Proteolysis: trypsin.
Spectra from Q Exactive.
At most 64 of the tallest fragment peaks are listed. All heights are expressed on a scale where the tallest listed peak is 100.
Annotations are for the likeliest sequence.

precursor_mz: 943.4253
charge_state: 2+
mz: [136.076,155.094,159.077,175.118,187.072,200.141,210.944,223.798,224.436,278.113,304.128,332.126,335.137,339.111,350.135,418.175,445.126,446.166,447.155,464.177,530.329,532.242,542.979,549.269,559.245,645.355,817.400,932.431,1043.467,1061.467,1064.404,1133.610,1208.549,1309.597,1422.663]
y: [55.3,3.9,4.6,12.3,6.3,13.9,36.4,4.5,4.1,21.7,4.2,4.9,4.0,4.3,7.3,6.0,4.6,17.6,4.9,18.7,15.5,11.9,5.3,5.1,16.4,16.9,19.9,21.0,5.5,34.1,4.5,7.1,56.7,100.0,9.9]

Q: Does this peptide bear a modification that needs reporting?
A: No modification to report.

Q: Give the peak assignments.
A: 136.076 (immonium Y), 159.077 (a2), 175.118 (y1), 187.072 (b2), 278.113 (YN internal), 332.126 (b3-H2O), 335.137 (GYN internal), 350.135 (b3), 446.166 (b4-H2O), 447.155 (b4-NH3), 464.177 (b4), 530.329 (y4), 559.245 (b5-H2O), 645.355 (y5), 817.400 (y7), 932.431 (y8), 1043.467 (y9-H2O), 1061.467 (y9), 1208.549 (y10), 1309.597 (y11), 1422.663 (y12)

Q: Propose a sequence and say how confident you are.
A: EGYNITFEDGDDEILR
Confidence in the match: 0.99

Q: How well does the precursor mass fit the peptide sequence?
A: theoretical_mz=943.4262; error=-0.9 ppm.

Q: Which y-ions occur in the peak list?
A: y1, y4, y5, y7, y8, y9, y10, y11 and y12.